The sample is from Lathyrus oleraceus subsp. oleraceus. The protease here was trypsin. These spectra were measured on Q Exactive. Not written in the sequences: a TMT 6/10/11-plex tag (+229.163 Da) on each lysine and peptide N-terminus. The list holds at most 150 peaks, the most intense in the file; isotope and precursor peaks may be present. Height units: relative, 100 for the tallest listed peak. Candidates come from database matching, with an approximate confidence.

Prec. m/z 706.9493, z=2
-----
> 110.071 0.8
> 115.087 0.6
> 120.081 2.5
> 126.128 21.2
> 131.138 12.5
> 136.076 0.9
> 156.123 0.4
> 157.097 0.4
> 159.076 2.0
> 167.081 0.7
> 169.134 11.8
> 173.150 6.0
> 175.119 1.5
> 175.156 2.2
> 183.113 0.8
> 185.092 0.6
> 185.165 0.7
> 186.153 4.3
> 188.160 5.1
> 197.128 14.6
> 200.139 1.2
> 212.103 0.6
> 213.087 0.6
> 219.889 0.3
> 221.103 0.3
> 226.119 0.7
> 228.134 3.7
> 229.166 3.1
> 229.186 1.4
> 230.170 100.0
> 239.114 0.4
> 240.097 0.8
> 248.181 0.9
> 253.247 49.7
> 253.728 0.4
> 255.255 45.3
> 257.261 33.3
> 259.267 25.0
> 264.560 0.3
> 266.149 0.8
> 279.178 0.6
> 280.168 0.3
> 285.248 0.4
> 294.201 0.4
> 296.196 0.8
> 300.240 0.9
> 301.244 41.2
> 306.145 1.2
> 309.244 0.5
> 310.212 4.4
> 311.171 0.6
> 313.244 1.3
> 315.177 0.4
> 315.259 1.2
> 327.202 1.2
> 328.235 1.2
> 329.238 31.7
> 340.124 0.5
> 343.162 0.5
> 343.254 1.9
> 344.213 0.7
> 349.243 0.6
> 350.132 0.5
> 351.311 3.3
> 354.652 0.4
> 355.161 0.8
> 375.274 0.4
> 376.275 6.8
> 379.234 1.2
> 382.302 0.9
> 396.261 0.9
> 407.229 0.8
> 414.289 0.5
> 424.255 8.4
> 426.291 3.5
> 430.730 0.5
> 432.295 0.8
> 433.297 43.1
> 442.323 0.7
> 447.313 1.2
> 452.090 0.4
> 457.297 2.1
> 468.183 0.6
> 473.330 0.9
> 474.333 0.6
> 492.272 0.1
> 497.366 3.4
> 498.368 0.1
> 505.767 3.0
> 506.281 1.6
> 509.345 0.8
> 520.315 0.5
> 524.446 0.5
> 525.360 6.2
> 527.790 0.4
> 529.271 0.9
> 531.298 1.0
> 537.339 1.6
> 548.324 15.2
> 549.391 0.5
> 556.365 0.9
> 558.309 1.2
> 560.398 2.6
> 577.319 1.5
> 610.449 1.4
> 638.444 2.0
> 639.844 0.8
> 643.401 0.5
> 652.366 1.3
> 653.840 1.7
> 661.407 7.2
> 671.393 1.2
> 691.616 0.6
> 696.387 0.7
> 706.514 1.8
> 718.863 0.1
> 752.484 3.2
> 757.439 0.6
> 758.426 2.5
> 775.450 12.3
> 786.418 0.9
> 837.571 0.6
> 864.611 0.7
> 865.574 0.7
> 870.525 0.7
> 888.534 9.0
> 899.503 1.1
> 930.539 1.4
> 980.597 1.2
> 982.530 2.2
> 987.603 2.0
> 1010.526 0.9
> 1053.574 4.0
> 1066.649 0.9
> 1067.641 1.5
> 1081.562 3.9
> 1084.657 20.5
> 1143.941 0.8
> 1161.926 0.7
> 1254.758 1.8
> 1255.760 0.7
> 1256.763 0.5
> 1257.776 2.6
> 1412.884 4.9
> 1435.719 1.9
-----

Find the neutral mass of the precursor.
Multiplying (m/z − 1.00728) by 2 gives a neutral mass of 1411.884 Da.

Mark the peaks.
ion	m/z
tag reporter	126.128
tag reporter	131.138
intact tag	230.170
a(1)	301.244
internal-PVI	310.212
internal-VIN	327.202
b(1)	329.238
internal-NID	343.162
y(1)	376.275
internal-PVIN	424.255
b(2)	426.291
y(2)	433.297
a(3)	497.366
a(3) M+1	498.368
b(3)	525.360
y(3)-NH3	531.298
internal-PVINI	537.339
y(3)	548.324
a(4)	610.449
b(4)	638.444
y(4)-H2O	643.401
internal-PVINID	652.366
y(4)	661.407
b(5)	752.484
y(5)-H2O	757.439
y(5)-NH3	758.426
y(5)	775.450
a(6)	837.571
b(6)	865.574
y(6)-H2O	870.525
y(6)	888.534
b(7)	980.597
y(7)	987.603
y(8)-H2O	1066.649
y(8)	1084.657
precursor	1412.884

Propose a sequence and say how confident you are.
VPVINIDGK [firm, 99%]

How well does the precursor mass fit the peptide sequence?
Against the calculated m/z of 706.9475, the error is +2.5 ppm.

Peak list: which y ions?
y1, y2, y3, y4, y5, y6, y7 and y8.

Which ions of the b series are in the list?
b1, b2, b3, b4, b5, b6 and b7.

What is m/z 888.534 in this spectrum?
Peak at m/z 888.534, assigned y(6): the last 6 residues (INIDGK), charge 1+.